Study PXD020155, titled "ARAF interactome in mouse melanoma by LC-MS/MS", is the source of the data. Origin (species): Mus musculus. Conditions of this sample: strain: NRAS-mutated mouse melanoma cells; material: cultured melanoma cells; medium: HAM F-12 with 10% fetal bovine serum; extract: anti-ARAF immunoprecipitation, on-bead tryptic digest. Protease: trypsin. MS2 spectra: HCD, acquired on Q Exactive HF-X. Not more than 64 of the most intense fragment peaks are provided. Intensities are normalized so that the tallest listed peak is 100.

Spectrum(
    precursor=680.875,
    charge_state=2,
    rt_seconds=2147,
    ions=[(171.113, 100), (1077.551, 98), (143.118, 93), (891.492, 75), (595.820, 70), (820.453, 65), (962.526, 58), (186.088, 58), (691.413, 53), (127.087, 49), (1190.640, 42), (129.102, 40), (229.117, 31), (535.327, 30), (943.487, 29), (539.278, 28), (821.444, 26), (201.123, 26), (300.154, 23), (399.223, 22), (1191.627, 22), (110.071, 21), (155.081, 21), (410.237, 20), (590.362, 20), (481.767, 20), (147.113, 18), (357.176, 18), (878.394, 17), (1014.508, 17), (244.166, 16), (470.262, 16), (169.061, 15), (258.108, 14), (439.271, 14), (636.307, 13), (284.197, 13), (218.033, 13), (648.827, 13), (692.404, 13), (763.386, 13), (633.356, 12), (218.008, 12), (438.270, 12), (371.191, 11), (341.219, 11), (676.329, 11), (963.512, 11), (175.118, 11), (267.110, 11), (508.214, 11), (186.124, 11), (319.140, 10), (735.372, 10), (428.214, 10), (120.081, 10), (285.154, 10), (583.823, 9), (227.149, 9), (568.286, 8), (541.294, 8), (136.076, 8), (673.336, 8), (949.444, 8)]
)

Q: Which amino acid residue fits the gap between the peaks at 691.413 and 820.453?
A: Here the gap is 129.040, a match for glutamate (E) with its residue mass of 129.043.

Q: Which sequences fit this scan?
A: AVIDAAETSSLRK
Estimated probability: 0.99
Other possibilities: n/a

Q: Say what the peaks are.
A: y(1) at 147.113 | y(5) at 590.362 | y(6) at 691.413 | y(7) at 820.453 | y(8) at 891.492 | y(9) at 962.526 | y(9)(2+) at 481.767 | y(10) at 1077.551 | y(10)(2+) at 539.278 | y(11) at 1190.640 | y(11)(2+) at 595.820 | b(2) at 171.113 | b(3) at 284.197 | b(4) at 399.223 | b(5) at 470.262 | b(6) at 541.294 | y(1)-H2O at 129.102 | a(2) at 143.118 | int(SL) at 201.123 | int(ID) at 229.117 | int(DAA) at 258.108 | int(IDA) at 300.154 | int(IDAA) at 371.191

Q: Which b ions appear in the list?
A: b2, b3, b4, b5 and b6.